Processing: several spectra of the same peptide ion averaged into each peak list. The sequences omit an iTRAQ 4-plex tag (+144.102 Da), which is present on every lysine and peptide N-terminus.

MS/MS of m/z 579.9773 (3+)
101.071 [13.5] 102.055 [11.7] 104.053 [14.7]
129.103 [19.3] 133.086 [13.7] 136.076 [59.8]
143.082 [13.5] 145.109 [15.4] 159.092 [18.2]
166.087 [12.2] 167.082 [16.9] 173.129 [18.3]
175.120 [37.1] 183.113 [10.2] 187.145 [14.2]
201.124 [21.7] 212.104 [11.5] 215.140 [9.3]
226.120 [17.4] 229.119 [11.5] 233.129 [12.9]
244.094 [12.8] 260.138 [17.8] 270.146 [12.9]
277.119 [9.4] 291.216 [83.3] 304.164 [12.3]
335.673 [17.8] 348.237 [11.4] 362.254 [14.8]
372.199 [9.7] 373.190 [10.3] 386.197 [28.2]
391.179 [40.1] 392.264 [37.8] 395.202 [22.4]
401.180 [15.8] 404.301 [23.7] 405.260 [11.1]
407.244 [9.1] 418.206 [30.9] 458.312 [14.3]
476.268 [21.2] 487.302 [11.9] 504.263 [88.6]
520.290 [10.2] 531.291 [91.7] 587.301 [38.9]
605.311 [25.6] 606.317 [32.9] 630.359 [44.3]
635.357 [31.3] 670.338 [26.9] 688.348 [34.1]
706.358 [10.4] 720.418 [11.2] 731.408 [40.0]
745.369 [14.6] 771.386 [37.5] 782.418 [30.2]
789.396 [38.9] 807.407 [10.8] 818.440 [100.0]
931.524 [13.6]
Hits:
#1 DMLTTTISTVLNER: 99%
Intensity explained: 53%
Bonds covered: 13 of 13
Order taken from the database: none
Peak labels: 818.440 -> y_7; 531.291 -> y_4; 504.263 -> b_3; 630.359 -> y_5; 391.179 -> b_2; 731.408 -> y_6; 587.301 -> b_4-H2O; 789.396 -> b_6-H2O; 175.120 -> y_1; 688.348 -> b_5-H2O; 418.206 -> y_3; 605.311 -> b_4; 201.124 -> internal IS; 476.268 -> a_3; 173.129 -> internal IS-CO; 260.138 -> b_1; 401.180 -> y_3-NH3; 145.109 -> intact tag; 104.053 -> imm. M; 187.145 -> internal LT-CO; 931.524 -> y_8; 244.094 -> internal NE; 304.164 -> y_2; 102.055 -> imm. E; 807.407 -> b_6; 706.358 -> b_5; 183.113 -> internal IS-H2O; 215.140 -> internal LT

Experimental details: Sample species: Plasmodium falciparum. Fragmented using HCD.